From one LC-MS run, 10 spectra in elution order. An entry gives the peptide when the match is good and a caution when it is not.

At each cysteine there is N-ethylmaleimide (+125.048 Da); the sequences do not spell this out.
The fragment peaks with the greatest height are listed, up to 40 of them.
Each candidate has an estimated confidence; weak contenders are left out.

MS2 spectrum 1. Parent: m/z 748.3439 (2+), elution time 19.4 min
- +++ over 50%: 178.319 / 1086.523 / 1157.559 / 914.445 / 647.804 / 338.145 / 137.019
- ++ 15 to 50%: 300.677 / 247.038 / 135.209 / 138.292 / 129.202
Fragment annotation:
b3: 338.145
y11++: 647.804
y7: 914.445
y9: 1086.523
y10: 1157.559
Peptide call: AEHATAAYQQYNK as its M+1 isotope
Conf.: leaning

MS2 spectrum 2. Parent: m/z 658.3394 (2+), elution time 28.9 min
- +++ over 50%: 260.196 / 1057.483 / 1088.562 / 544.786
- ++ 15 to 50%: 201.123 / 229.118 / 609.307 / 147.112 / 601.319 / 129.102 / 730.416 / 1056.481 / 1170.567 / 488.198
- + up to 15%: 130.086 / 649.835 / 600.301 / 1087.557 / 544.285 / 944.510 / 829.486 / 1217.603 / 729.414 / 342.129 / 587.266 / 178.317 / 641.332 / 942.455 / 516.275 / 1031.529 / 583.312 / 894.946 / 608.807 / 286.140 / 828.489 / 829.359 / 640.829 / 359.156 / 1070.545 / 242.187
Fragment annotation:
y1-H2O: 129.102
y1-NH3: 130.086
y1: 147.112
a2: 201.123
b2: 229.118
y2-H2O: 242.187
y2: 260.196
b3: 286.140
PED internal: 342.129
GSDV internal: 359.156
b5: 488.198
y10++: 544.285
y5-H2O: 583.312
b6: 587.266
y5: 601.319
y11++: 608.807
y6: 729.414
y7: 828.489
b10: 1056.481
y10: 1087.557
Peptide call: VEGSDVKPEDIK
Conf.: confident
Calculated monoisotopic mass: 1314.6667 Da

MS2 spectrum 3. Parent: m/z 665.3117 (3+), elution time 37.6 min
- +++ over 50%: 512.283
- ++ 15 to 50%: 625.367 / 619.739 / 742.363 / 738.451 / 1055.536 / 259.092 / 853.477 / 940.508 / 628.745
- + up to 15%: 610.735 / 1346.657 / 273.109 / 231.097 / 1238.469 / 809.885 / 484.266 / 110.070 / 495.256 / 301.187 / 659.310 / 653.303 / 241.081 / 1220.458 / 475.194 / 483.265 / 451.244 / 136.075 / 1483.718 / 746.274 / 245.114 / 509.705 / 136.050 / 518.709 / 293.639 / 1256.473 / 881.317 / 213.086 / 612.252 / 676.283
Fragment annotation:
immonium H: 110.070
immonium Y: 136.075
a2: 231.097
b2-H2O: 241.081
b2: 259.092
y3: 301.187
y5-NH3: 495.256
y5: 512.283
b8-H2O++: 518.709
b10-H2O++: 619.739
y6: 625.367
b10++: 628.745
precursor-H2O+++: 659.310
b11-H2O++: 676.283
y7: 738.451
y13++: 742.363
y14-H2O++: 809.885
y8: 853.477
y9: 940.508
y10: 1055.536
b10-H2O: 1238.469
b10: 1256.473
y12: 1346.657
y13: 1483.718
Peptide call: EEVH[+15.9949]HYQDSDLLPNGPK
Conf.: leaning

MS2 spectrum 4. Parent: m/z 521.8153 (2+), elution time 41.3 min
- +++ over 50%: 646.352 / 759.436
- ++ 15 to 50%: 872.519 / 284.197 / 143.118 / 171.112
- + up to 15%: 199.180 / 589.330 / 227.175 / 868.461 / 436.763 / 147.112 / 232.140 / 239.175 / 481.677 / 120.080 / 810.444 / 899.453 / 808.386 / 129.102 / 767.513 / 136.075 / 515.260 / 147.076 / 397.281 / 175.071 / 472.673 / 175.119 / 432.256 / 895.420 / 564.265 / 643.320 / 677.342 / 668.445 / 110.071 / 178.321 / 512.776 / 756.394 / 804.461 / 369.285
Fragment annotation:
y1-H2O: 129.102
a2: 143.118
y1: 147.112
b2: 171.112
LL-CO internal: 199.180
LL internal: 227.175
b3: 284.197
a4: 369.285
b4: 397.281
y9++: 436.763
y6: 589.330
y7: 646.352
y8: 759.436
y9: 872.519
Peptide call: AVLLGGQASVK
Conf.: confident
Calculated monoisotopic mass: 1041.6182 Da

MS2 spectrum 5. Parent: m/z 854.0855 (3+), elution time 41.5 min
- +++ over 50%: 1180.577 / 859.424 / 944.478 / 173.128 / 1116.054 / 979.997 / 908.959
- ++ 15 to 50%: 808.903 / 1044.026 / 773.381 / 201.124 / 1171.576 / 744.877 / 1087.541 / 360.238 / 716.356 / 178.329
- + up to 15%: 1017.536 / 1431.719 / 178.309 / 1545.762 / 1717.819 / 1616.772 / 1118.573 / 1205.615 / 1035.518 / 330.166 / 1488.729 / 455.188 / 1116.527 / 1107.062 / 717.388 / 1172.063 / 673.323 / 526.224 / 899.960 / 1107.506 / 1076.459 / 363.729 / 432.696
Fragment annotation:
a2: 173.128
b2: 201.124
b3: 330.166
y3: 360.238
b7: 673.323
y14++: 716.356
y6: 717.388
y15++: 744.877
y16++: 773.381
y17++: 808.903
y18++: 859.424
y19-H2O++: 899.960
y19++: 908.959
b10: 944.478
y21++: 979.997
y10: 1017.536
y22-NH3++: 1035.518
y22++: 1044.026
y23++: 1087.541
y24-H2O++: 1107.062
y24++: 1116.054
y11: 1118.573
y25-H2O++: 1171.576
y25-NH3++: 1172.063
y25++: 1180.577
y12: 1205.615
y14: 1431.719
y15: 1488.729
y16: 1545.762
y17: 1616.772
y18: 1717.819
Peptide call: SIEGSQAAVTAGGPESTGSGVEIDGRK
Conf.: confident
Calculated monoisotopic mass: 2559.2413 Da

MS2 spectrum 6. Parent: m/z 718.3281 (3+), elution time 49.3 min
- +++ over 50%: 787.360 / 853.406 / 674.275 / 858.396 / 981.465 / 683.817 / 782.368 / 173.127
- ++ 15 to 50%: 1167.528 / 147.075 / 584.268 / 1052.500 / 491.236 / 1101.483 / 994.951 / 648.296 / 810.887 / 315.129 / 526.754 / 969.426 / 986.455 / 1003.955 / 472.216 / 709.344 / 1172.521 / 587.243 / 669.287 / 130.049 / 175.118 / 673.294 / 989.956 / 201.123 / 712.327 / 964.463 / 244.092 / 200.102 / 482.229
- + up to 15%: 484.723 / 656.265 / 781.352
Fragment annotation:
y1-NH3: 130.049
y1: 147.075
a2: 173.127
AQ internal: 200.102
b2: 201.123
DQ internal: 244.092
QAD internal: 315.129
y4: 472.216
b9-H2O++: 482.229
y9-H2O++: 484.723
b9++: 491.236
b10++: 526.754
b11++: 584.268
y5: 587.243
b12++: 648.296
y6-H2O: 656.265
b6: 669.287
y6: 674.275
b13++: 683.817
precursor-H2O+++: 712.327
b7: 782.368
y7: 787.360
b8: 853.406
y8: 858.396
y9-NH3: 969.426
b9: 981.465
y9: 986.455
b19-H2O++: 994.951
b19++: 1003.955
b10: 1052.500
y10: 1101.483
b11: 1167.528
y11: 1172.521
Peptide call: SLSEHDLAQADQALSN[+0.9840]HSTQ
Conf.: confident
Calculated monoisotopic mass: 2151.9669 Da

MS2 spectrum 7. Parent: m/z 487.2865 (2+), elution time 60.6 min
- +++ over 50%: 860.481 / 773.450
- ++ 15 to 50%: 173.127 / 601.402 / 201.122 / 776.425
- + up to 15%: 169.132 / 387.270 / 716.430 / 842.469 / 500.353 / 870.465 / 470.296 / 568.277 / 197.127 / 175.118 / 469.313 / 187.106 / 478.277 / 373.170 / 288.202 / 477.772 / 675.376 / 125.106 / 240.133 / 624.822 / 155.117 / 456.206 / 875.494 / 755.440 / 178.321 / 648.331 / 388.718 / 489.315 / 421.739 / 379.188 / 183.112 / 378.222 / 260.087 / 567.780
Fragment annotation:
a2: 173.127
y1: 175.118
b2-H2O: 183.112
b2: 201.122
b3-H2O: 240.133
SGD internal: 260.087
y2: 288.202
b4: 373.170
y7-H2O++: 378.222
y3: 387.270
y8-H2O++: 421.739
b5-H2O: 456.206
precursor-H2O++: 478.277
y4: 500.353
y5: 601.402
y6: 716.430
y7-H2O: 755.440
y7: 773.450
y8-H2O: 842.469
y8: 860.481
Peptide call: LSGDTIVLR
Conf.: confident
Calculated monoisotopic mass: 972.5604 Da

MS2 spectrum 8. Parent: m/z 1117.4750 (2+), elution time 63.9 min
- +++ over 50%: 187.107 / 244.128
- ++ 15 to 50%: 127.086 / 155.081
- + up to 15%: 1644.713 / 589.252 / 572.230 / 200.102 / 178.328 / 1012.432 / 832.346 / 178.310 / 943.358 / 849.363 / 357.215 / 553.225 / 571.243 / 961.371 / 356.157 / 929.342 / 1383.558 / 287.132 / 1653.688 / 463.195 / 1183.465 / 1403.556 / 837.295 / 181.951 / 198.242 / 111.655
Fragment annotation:
GP-CO internal: 127.086
GP internal: 155.081
y2: 187.107
b2: 200.102
y3: 244.128
b3: 287.132
b4-H2O: 356.157
y4: 357.215
YNGQ internal: 463.195
b6-H2O: 571.243
b6-NH3: 572.230
b6: 589.252
b8-NH3: 832.346
b8: 849.363
PYYCYN internal: 929.342
b9: 1012.432
b11: 1403.556
y14: 1644.713
Peptide call: AQSSTNPYYCYNGQSSLGPA as its M+1 isotope
Conf.: leaning
Next best: AQSSTNPYYCYN[+0.9840]GQSSLGPA [doubtful]

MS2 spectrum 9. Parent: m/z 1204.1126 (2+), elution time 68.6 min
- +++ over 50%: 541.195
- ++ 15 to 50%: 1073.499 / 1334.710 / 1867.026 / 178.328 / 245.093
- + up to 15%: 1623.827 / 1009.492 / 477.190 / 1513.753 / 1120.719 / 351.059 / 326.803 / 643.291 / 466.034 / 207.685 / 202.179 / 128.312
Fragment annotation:
PM[+15.9949] internal: 245.093
y4: 541.195
y9-CH4SO: 1009.492
y9: 1073.499
b13: 1334.710
y14: 1623.827
b18: 1867.026
Peptide call: LVGDGTIQPKPEVPPPQIPM[+15.9949]DY
Conf.: tentative

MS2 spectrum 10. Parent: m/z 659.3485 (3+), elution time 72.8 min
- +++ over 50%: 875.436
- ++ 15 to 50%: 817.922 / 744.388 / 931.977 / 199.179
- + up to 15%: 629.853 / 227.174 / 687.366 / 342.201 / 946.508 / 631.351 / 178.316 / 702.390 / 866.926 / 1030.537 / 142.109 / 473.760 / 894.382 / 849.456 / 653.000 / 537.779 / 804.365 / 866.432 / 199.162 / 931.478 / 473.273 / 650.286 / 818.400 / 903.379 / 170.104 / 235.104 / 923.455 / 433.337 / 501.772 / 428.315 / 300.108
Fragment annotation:
a2: 199.179
b2: 227.174
b3: 342.201
y9++: 473.760
y12++: 629.853
y6: 631.351
y13++: 687.366
y7: 702.390
y14++: 744.388
y15++: 817.922
y8: 849.456
y16-H2O++: 866.432
y16-NH3++: 866.926
y16++: 875.436
y17-NH3++: 923.455
y17++: 931.977
y9: 946.508
b9: 1030.537
Peptide call: LLDFNN[+0.9840]GRVPFASAQIGR
Conf.: confident
Calculated monoisotopic mass: 1975.0276 Da

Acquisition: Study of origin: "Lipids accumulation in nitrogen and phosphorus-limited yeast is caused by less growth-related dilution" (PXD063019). Organisms in this study: Yarrowia lipolytica and Rhodotorula toruloides. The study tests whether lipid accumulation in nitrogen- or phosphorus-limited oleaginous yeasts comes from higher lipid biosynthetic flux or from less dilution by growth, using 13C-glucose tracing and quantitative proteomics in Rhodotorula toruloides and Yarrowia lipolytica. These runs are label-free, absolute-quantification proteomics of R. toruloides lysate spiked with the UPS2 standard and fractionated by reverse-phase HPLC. Recorded for this sample: strain: IFO0880; material: cells; method: label-free data-dependent acquisition, Orbitrap Fusion Lumos. Peptides were produced with trypsin as the protease. These are HCD spectra.